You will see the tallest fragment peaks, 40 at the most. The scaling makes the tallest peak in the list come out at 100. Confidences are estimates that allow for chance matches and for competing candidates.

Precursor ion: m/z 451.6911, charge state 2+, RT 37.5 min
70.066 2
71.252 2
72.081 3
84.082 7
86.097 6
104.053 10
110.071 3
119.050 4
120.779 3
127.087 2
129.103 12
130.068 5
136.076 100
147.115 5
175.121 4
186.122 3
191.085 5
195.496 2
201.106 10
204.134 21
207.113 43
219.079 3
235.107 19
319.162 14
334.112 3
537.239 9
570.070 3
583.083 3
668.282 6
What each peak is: 147.12 is y1 +K; 204.13 is y2 +G; 319.16 is y3 +D; 537.24 is y5 +SM; 668.28 is y6 +M; 235.11 is b2 +YA; 129.10 is y1-H2O; 207.11 is a2; 191.09 is internal MS-CO; 219.08 is internal MS; 84.08 is imm. K-NH3; 104.05 is imm. M; 136.08 is imm. Y
Ranked matches: {"YAMSMDGK": "confident"}
Formula: C37H59N9O13S2 | Calculated monoisotopic mass: 901.3674 Da | Explained intensity: 81% | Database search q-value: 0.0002 | Protein's organism: Streptococcus pneumoniae | Precursor neutral mass: 901.368 Da | Order taken from the database: Y1-A2, S4-M5

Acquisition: Species of origin: Streptococcus pneumoniae TIGR4. Sample details: strain: TIGR4; material: purified 70S ribosome; extract: in-gel trypsin digest, three gel slices. Proteolysis: trypsin. The peptides were measured on Q Exactive HF.